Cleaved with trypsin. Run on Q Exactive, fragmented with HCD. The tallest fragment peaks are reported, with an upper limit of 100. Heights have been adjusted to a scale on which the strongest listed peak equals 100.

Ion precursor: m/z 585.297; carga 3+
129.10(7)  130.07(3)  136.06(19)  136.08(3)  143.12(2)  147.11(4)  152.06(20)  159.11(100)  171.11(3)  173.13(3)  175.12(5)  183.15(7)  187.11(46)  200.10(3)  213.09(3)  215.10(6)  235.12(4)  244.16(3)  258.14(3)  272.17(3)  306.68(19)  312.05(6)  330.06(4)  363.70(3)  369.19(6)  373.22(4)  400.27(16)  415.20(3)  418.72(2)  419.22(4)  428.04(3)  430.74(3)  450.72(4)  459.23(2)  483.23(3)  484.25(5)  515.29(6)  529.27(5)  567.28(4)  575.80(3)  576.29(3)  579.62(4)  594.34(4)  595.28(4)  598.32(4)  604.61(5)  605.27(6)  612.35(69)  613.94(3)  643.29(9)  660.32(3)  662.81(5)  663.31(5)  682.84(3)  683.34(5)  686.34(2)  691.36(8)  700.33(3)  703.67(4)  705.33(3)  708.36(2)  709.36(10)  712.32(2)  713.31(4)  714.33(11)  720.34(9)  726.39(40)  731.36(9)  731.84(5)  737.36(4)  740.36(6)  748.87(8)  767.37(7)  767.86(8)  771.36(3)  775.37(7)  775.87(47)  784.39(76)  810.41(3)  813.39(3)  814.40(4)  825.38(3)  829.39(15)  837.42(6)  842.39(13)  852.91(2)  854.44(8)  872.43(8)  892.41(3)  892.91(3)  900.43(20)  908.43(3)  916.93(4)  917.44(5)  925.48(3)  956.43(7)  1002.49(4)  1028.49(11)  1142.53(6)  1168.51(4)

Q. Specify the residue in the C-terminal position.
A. The residue is lysine (K).

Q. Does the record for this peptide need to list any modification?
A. No modification to report.

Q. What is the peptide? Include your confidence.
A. SVADRWNAQNPDRPK, probability 0.99

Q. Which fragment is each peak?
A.
a2 159.11
y13²⁺ 784.39
y5 612.35
y13-NH3²⁺ 775.87
b2 187.11
y6 726.39
b8 900.43
y5²⁺ 306.68
y3 400.27
b7 829.39
b9 1028.49
y6-NH3 709.36
y11²⁺ 691.36
a8 872.43
y12²⁺ 748.87
y7 854.44
y1-H2O 129.10
y12-NH3²⁺ 740.36
int. PDR 369.19
y7-NH3 837.42
y4 515.29
b10 1142.53
b5 529.27
y11-NH3²⁺ M+1 683.34
y1 147.11
y5-H2O 594.34
b8²⁺ 450.72
p-NH3³⁺ 579.62
b3 258.14
y2 244.16
y11-NH3²⁺ 682.84
int. NPDR 483.23
int. PD 213.09
y6²⁺ 363.70
b7²⁺ 415.20
y8 925.48
int. AQ 200.10
int. VA 171.11
y7-H2O²⁺ 418.72
int. VA-CO 143.12

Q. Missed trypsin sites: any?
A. The count is 1, after R5.

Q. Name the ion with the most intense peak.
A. The signal at m/z 159.11 is annotated a2: the first 2 residues (SV), charge 1+, minus CO.

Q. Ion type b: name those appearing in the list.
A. b2, b3, b5, b7, b8, b9 and b10.